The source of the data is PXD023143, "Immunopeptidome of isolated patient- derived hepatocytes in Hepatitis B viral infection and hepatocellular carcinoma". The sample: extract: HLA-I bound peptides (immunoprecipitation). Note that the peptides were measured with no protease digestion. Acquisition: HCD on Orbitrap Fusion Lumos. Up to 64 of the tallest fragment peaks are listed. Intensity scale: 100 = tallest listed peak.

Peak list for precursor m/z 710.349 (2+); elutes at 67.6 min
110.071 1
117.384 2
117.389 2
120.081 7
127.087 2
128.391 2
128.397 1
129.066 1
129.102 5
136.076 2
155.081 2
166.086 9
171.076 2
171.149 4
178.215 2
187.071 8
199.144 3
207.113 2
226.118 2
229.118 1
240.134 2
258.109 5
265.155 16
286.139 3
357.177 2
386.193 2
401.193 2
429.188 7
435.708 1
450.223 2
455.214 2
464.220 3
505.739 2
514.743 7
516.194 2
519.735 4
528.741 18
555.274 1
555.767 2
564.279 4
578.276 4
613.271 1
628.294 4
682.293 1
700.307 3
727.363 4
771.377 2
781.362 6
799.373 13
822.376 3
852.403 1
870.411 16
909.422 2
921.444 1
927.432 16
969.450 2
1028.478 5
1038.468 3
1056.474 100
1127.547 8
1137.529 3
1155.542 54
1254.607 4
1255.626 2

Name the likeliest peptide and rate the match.
* SFGHPSSVAGEVVF 0.99

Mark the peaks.
* 166.09 = y1
* 265.16 = y2
* 429.19 = b4
* 613.27 = b6
* 700.31 = b7
* 799.37 = b8
* 870.41 = b9
* 435.71 = b9²⁺
* 927.43 = b10
* 464.22 = b10²⁺
* 1056.47 = b11
* 528.74 = b11²⁺
* 1155.54 = b12
* 578.28 = b12²⁺
* 1254.61 = b13
* 682.29 = b7-H2O
* 781.36 = b8-H2O
* 852.40 = b9-H2O
* 909.42 = b10-H2O
* 455.21 = b10-H2O²⁺
* 1038.47 = b11-H2O
* 519.74 = b11-H2O²⁺
* 1137.53 = b12-H2O
* 207.11 = a2
* 401.19 = a4
* 771.38 = a8
* 1028.48 = a11
* 1127.55 = a12
* 129.07 = internal-AG
* 171.15 = internal-VV-CO
* 187.07 = internal-GE
* 199.14 = internal-VV
* 229.12 = internal-EV
* 258.11 = internal-AGE
* 286.14 = internal-GEV
* 357.18 = internal-VAGE
* 110.07 = H immonium
* 120.08 = F immonium